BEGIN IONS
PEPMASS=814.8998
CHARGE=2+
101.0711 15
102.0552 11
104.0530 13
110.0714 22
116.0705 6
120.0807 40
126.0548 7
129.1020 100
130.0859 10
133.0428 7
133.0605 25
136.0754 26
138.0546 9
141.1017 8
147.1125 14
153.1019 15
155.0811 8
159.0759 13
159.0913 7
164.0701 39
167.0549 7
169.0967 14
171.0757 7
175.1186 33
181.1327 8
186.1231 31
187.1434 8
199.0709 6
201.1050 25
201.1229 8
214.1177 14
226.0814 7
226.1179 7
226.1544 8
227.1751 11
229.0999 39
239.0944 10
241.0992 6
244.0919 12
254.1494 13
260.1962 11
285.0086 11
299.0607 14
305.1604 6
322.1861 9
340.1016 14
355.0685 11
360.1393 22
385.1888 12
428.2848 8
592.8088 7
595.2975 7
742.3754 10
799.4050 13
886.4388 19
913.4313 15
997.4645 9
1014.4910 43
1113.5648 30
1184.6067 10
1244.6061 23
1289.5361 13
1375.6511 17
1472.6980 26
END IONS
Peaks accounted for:
101.0711 → imm. Q
104.0530 → imm. M
120.0807 → imm. F
129.1020 → a_1
136.0754 → imm. Y
175.1186 → y_1
201.1050 → int(PM-28)
201.1229 → int(SI)
226.1544 → a_2
229.0999 → int(PM)
254.1494 → b_2
305.1604 → y_2-17
322.1861 → y_2
360.1393 → int(PMM)
385.1888 → b_3
799.4050 → y_7
886.4388 → y_8
997.4645 → y_9-17
1014.4910 → y_9
1113.5648 → y_10
1244.6061 → y_11
1375.6511 → y_12
1472.6980 → y_13
Best match: [Carbamidomethyl]-VPMMVQSGSIGYFR (0.80)
Precursor neutral mass: 1627.785 Da

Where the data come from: The sample was obtained from Rattus norvegicus. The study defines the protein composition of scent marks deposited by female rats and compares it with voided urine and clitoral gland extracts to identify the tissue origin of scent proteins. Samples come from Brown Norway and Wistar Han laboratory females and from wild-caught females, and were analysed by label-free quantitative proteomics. Recorded for this sample: method: nanoLC-MS/MS, data-dependent acquisition, label-free. The digesting enzyme was trypsin.